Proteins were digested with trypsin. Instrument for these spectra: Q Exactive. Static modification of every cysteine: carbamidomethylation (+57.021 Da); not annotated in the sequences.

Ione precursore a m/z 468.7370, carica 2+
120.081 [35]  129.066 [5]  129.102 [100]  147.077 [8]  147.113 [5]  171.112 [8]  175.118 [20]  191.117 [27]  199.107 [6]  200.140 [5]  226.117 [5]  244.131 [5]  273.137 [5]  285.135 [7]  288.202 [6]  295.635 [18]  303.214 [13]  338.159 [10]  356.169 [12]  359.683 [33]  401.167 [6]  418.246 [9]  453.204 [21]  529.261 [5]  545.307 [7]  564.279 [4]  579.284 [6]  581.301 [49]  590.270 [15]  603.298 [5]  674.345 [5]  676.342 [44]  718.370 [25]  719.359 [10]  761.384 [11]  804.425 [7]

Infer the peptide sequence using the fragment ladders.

Since the precursor at m/z 468.7370 has charge 2+, its neutral mass is 935.459 Da.

y series | from C-terminus | start H2O + H+ (19.018):
y1 147.113: +128.095 = K
y2 303.214: +156.101 = R
y3 418.246: +115.032 = D
y4 581.301: +163.055 = Y
y5 718.370: +137.069 = H
From the last y ion to the whole peptide (MH+): 218.10 = a mass that would fit A + F

Reading, N- to C-terminus: [218.10]HYDRK (unresolved stretches are given as masses).

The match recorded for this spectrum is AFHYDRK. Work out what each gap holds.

Gap 218.10 -> AF (218.106)
The whole peptide comes to 935.461 Da, against 935.459 measured.

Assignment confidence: 0.99
Fragment annotation: immonium F = 120.08; y1-H2O = 129.10; y1 = 147.11; a2 = 191.12; y2 = 303.21; b3-H2O = 338.16; b3 = 356.17; y5 2+ = 359.68; y3 = 418.25; y4-NH3 = 564.28; y4 = 581.30; y5 = 718.37